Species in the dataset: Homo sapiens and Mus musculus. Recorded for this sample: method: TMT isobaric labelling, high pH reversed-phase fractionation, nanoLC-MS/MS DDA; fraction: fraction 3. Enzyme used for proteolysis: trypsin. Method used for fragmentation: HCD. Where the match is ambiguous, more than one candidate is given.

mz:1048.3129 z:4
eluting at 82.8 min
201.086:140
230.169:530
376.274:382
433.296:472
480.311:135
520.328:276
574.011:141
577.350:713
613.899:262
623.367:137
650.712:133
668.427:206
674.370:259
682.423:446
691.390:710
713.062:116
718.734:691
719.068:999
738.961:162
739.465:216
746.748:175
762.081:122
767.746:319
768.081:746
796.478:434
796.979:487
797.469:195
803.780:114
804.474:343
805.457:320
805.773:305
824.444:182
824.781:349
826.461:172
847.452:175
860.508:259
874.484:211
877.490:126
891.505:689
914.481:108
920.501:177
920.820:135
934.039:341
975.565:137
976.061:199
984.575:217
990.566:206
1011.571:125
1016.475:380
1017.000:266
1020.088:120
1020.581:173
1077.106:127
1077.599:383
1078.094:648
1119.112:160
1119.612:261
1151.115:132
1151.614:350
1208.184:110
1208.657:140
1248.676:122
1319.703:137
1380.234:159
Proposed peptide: (tmt)-TIGTK(tmt)PVAHIDQFTADM(ox)LGSAELAEEVSLNGSGK(tmt), confident, 99%
Chemical formula: C174[13C]12H304N43[15N]3O60S | Monoisotopic mass: 4189.2185 Da | Matched intensity: 78% | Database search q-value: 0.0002 | Protein: T-complex protein 1 subunit delta (Cct4, P80315) | Position in protein: 339-372 | Taxon: Mus musculus | Order taken from the database: T1-K5, P6-A8, L18-G19, S20-L23
Matched peaks: 376.274 -> y1; 433.296 -> y2; 520.328 -> y3; 577.350 -> y4; 691.390 -> y5; 804.474 -> y6; 891.505 -> y7; 990.566 -> y8; 1119.612 -> y9; 1248.676 -> y10; 1319.703 -> y11; 480.311 -> b5^2; 613.899 -> b8^2; 682.423 -> b9^2; 738.961 -> b10^2; 796.478 -> b11^2; 860.508 -> b12^2; 574.011 -> b12^3; 934.039 -> b13^2; 984.575 -> b14^2; 1020.088 -> b15^2; 1077.599 -> b16^2; 718.734 -> b16^3; 1151.115 -> b17^2; 767.746 -> b17^3; 824.444 -> b19^3; 674.370 -> y5-17; 874.484 -> y7-17; 975.565 -> b14-18^2; 976.061 -> b14-17^2; 1011.571 -> b15-17^2; 201.086 -> internal AE; 230.169 -> whole tag; 719.068 -> b16^3 isotope; 739.465 -> b10^2 isotope; 768.081 -> b17^3 isotope; 796.979 -> b11^2 isotope; 824.781 -> b19^3 isotope; 1020.581 -> b15^2 isotope; 1078.094 -> b16^2 isotope; 1151.614 -> b17^2 isotope